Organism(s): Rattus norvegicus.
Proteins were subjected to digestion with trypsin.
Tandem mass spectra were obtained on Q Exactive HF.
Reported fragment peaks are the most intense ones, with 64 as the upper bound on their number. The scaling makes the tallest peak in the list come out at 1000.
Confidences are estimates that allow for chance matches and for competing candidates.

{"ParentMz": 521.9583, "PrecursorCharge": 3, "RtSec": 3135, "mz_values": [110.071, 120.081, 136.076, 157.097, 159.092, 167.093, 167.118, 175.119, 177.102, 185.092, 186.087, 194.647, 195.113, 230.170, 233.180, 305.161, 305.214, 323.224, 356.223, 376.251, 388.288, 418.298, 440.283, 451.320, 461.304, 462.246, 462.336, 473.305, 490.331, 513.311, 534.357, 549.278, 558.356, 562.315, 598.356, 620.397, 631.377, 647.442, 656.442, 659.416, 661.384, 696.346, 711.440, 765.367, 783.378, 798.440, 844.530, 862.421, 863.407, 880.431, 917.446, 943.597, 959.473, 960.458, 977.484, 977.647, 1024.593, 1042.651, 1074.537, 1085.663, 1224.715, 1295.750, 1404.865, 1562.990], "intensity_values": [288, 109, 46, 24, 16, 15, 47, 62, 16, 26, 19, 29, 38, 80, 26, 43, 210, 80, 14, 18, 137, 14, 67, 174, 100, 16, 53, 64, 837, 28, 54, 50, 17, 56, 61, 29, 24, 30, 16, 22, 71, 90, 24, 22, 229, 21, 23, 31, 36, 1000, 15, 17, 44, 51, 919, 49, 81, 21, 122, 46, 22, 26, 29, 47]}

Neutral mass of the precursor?
The value is 1562.853 Da, the product of (m/z − 1.00728) and 3.

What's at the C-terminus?
Arginine, i.e. R.

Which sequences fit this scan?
{"GK(+304.21)PPPSFSWTR": "99%"}

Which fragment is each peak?
mz,ion
175.119,y(1)
462.246,y(3)
549.278,y(4)
696.346,y(5)
783.378,y(6)
880.431,y(7)
977.484,y(8)
1074.537,y(9)
490.331,b(2)
765.367,y(6)-H2O
862.421,y(7)-H2O
863.407,y(7)-NH3
959.473,y(8)-H2O
960.458,y(8)-NH3
473.305,b(2)-NH3
462.336,a(2)
157.097,internal PS-CO
167.118,internal PP-CO
185.092,internal PS
195.113,internal PP
120.081,Imm-F
159.092,Imm-W
305.214,cleaved tag

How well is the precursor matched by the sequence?
m/z (calc) = 521.9583; error = 0.0 ppm.

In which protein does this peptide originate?
Neuronal cell adhesion molecule (Nrcam, P97686), residues 72 to 82; the same sequence is also encoded elsewhere (other genes: 4).